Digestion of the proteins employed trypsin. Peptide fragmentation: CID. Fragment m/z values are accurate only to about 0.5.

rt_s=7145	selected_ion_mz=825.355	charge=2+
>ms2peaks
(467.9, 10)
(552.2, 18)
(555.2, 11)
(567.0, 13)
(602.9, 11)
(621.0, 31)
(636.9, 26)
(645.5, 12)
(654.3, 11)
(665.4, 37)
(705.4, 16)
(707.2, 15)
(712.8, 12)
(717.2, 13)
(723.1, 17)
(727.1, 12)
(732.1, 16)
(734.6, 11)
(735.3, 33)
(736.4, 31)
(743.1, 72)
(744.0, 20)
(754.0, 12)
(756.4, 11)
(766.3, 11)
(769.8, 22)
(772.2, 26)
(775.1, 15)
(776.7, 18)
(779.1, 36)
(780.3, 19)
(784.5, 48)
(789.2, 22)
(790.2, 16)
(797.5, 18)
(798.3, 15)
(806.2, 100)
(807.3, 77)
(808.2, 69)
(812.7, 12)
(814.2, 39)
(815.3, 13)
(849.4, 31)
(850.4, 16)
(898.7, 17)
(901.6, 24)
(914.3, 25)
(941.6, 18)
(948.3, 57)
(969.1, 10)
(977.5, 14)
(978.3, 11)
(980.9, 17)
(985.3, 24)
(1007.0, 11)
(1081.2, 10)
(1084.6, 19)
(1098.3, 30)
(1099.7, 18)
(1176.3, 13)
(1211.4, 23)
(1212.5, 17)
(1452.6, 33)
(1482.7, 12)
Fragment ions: 552.2 y5, 665.4 y6, 736.4 y7, 849.4 y8, 850.4 y8 13C, 914.3 b7, 985.3 b8, 1098.3 b9, 1211.4 b10, 1212.5 b10 13C
Best match: DYEDMM(ox)LALLGAEY (0.80); DYEDM(ox)MLALLGAEY (0.10)
Same sequence; the site is what is uncertain.
Measured neutral mass: 1648.695 Da